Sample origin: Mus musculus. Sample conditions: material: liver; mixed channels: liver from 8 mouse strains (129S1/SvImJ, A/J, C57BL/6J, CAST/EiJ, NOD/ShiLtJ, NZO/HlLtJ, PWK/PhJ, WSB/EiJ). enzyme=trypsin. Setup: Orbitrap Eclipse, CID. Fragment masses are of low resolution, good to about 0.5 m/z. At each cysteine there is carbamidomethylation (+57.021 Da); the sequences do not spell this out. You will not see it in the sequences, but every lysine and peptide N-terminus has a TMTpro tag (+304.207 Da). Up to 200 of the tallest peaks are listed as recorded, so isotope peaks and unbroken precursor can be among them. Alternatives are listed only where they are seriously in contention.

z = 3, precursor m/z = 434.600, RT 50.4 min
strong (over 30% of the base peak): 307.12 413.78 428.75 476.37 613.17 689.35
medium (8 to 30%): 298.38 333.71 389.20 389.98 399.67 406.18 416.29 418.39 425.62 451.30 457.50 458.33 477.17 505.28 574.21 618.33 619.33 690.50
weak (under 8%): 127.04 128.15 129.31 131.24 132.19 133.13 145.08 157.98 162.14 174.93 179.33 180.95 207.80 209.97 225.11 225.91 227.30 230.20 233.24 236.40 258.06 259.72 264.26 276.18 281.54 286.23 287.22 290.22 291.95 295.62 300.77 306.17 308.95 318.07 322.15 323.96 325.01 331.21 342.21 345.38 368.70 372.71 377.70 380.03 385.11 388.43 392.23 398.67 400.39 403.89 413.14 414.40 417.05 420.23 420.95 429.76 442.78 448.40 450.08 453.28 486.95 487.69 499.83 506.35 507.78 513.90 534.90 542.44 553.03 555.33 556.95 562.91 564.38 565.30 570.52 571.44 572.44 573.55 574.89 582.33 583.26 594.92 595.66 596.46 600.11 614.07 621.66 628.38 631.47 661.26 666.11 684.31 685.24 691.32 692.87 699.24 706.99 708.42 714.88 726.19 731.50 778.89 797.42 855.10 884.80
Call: ISLAHSLTR, probability 0.99
PTMs: only the fixed ones | Explained intensity: 59% | Bonds covered: 7 of 8 | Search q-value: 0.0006
Fragment annotation: 428.75 = p-H2O(3+), 476.37 = y4, 689.35 = b4, 307.12 = y5(2+), 613.17 = y5, 413.78 = b5(2+), 298.38 = y5-H2O(2+), 618.33 = b3, 389.20 = y3, 399.67 = y7(2+), 418.39 = b1, 690.50 = b4 isotope, 505.28 = b2, 333.71 = y6-H2O(2+), 619.33 = b3 isotope, 457.50 = b6(2+), 477.17 = y4 isotope, 614.07 = y5 isotope, 684.31 = y6, 506.35 = b2 isotope, 276.18 = y2, 685.24 = y6 isotope